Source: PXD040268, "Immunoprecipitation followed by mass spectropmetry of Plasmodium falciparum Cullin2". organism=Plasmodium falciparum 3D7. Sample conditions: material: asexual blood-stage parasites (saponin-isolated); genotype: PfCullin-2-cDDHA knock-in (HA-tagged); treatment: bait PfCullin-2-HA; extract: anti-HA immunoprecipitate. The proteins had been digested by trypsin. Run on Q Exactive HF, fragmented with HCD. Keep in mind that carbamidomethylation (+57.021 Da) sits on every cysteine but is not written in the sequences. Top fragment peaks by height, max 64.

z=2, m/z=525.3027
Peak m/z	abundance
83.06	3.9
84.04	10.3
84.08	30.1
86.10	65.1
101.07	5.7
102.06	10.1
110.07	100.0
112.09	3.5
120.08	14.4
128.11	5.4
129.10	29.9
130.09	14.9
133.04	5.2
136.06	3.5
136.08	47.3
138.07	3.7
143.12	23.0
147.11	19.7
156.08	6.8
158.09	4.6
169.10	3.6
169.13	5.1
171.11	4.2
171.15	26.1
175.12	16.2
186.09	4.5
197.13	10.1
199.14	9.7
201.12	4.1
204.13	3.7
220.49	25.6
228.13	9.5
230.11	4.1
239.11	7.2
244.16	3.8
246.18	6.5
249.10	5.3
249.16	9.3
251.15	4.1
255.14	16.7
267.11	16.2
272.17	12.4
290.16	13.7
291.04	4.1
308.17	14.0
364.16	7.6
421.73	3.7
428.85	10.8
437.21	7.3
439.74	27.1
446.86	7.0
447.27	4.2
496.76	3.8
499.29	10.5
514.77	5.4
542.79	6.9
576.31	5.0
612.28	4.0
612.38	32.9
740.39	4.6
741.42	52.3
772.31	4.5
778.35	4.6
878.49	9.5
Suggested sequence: (+26)-IGLHEVEVK (likely)
Annotation: 110.07 is imm(H) | 86.10 is imm(L/I) | 84.08 is imm(K-NH3) | 129.10 is y1-H2O | 147.11 is y1 | 130.09 is y1-NH3 | 308.17 is internal GLH | 84.04 is imm(E-H2O) | 102.06 is imm(E) | 197.13 is b2 | 437.21 is internal GLHE | 246.18 is y2 | 169.13 is a2 | 576.31 is b5 | 740.39 is y6 | 447.27 is b4